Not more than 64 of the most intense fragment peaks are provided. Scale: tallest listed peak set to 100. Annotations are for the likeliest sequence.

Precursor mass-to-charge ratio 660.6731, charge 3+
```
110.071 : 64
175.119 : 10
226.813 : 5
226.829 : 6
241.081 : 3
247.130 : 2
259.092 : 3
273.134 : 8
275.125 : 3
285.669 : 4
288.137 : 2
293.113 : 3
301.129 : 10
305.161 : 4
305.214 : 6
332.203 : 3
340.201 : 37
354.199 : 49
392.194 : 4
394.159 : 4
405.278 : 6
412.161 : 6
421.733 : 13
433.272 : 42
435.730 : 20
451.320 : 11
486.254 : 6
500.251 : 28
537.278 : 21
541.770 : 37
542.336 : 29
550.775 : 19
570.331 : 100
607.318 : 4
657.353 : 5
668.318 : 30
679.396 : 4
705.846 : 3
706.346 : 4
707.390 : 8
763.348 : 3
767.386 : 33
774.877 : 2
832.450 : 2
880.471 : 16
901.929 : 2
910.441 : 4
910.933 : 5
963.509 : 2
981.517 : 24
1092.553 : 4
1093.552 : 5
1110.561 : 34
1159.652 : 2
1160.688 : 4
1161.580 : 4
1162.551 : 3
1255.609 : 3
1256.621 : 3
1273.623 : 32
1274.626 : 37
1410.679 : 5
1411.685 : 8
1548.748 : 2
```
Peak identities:
110.07 → Imm-H
175.12 → y1
247.13 → internal HH-28
273.13 → internal HY-28
275.13 → internal HH
285.67 → b2^2
288.14 → internal VMG
293.11 → internal YE
301.13 → internal HY
305.16 → y2-17
305.21 → tag ion
354.20 → b3^2
392.19 → y3-17
394.16 → internal YET
405.28 → a1
433.27 → b1
435.73 → b4^2
500.25 → b5^2
537.28 → y5
541.77 → b6-18^2
542.34 → a2
550.78 → b6^2
570.33 → b2
607.32 → b7^2
668.32 → y6
679.40 → a3
705.85 → y12^2
706.35 → y12^2 iso1
707.39 → b3
767.39 → y7
880.47 → y8
963.51 → y9-18
981.52 → y9
1092.55 → y10-18
1093.55 → y10-18 iso1
1110.56 → y10
1255.61 → y11-18
1256.62 → y11-18 iso1
1273.62 → y11
1274.63 → y11 iso1
1410.68 → y12
1411.69 → y12 iso1
Interpretation: [+304.2071]-QHHYETIVMGASFR
Chance of being right: 99%
Competing matches: none in contention
PTMs: a TMTpro tag on the N-terminus
Formula: C82[13C]7H135N23[15N]2O24S
Monoisotopic mass: 1979.0008 Da
Precursor error: -1.7 ppm
Intensity explained: 85%
Bonds covered: 10 of 13
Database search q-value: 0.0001
Neutral mass: 1978.997 Da
Stretches of unproven order: G10-F13

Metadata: Peptides were generated by digestion with trypsin. Source instrument: Orbitrap Fusion Lumos.